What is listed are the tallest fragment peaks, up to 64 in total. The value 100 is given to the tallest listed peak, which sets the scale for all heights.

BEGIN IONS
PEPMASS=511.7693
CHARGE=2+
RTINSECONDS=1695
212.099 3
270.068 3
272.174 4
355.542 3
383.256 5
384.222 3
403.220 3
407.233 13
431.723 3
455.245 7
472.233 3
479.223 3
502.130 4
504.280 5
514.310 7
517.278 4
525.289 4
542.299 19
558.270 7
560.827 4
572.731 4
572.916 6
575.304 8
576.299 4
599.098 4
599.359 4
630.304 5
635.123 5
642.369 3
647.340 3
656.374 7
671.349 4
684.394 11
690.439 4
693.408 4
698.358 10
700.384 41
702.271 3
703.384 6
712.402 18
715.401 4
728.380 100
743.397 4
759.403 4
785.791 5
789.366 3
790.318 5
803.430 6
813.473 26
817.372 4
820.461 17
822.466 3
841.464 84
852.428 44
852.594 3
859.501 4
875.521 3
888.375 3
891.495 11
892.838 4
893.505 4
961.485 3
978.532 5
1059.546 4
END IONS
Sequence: AVGRASWLY
Probability: 0.99
Other contenders: none in contention
Modified residues: none; Calculated mass: 1021.5345 Da; Precursor mass error: -10.2 ppm; Explained intensity: 53%; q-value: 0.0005; Neutral mass: 1021.524 Da; Order not shown by the fragments: A1-V2, G3-R4, A5-S6
Assigned peaks:
852.428,y(7)+
384.222,b(4)+
542.299,b(6)+ +AS
728.380,b(7)+ +W
841.464,b(8)+ +L
514.310,a(6)+
700.384,a(7)+
813.473,a(8)+

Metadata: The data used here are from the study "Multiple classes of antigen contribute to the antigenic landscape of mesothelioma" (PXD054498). Species sampled: Homo sapiens. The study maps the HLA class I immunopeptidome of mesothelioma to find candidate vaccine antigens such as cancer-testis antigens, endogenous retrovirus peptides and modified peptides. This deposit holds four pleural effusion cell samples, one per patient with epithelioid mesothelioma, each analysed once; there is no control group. Conditions of this sample: material: pleural effusion cells; clinical group: epithelioid malignant pleural mesothelioma; extract: HLA class I peptides (W6/32 immunoprecipitation). The experiment did not involve protease digestion of the sample. The mass spectrometer used for acquisition was Bruker Daltonics timsTOF series.